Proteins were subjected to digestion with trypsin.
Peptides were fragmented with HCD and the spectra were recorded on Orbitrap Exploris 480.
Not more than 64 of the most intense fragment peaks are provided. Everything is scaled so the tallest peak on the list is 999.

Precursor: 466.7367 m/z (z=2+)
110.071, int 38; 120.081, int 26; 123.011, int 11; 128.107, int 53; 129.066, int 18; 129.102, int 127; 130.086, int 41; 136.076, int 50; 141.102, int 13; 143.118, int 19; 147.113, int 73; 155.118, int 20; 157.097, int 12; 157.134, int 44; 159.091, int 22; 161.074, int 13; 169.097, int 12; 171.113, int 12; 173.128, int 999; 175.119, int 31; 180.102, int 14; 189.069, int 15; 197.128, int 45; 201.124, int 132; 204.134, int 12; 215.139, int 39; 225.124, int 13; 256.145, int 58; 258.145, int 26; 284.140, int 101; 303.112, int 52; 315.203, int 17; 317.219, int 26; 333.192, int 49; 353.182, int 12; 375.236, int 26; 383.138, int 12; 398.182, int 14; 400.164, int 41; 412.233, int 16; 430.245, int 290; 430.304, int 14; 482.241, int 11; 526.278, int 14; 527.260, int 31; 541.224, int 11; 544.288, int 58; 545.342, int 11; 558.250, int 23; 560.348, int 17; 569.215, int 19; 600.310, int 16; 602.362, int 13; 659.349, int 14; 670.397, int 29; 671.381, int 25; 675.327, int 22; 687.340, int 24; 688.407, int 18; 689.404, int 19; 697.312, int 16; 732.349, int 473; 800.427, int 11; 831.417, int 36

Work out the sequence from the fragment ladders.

The precursor at m/z 466.7367 with charge 2+ has a neutral mass of 931.459 Da.

The y ions, taken from the C-terminus, build up from water plus a proton (19.018):
y1 147.113: +128.095 = K
y2 333.192: +186.079 = W
y3 430.245: +97.053 = P
y4 544.288: +114.043 = N
y5 675.327: +131.039 = M
y6 732.349: +57.022 = G
y7 831.417: +99.068 = V
From the last y ion to the whole peptide (MH+): 101.05 = T

b series, read from the N-terminus, beginning at a proton (1.007):
b2 201.124: +200.117 = possibly L/I + S, or T + V
b3 258.145: +57.021 = G

TVGMNPWK, calculated mass 931.459 Da, is the peptide that was matched.

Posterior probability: 99%
Matched peaks: 173.128 [a2+] | 732.349 [y6+] | 430.245 [y3+] | 201.124 [b2+] | 129.102 [y1-H2O+] | 284.140 [PW internal] | 147.113 [y1+] | 256.145 [PW-CO internal] | 544.288 [y4+] | 303.112 [GMN internal] | 333.192 [y2+] | 130.086 [y1-NH3+] | 400.164 [GMNP internal] | 831.417 [y7+] | 527.260 [y4-NH3+] | 258.145 [b3+] | 675.327 [y5+] | 159.091 [imm W] | 412.233 [y3-H2O+] | 189.069 [GM internal] | 398.182 [NPW internal] | 526.278 [y4-H2O+] | 161.074 [GM-CO internal] | 157.097 [VG internal]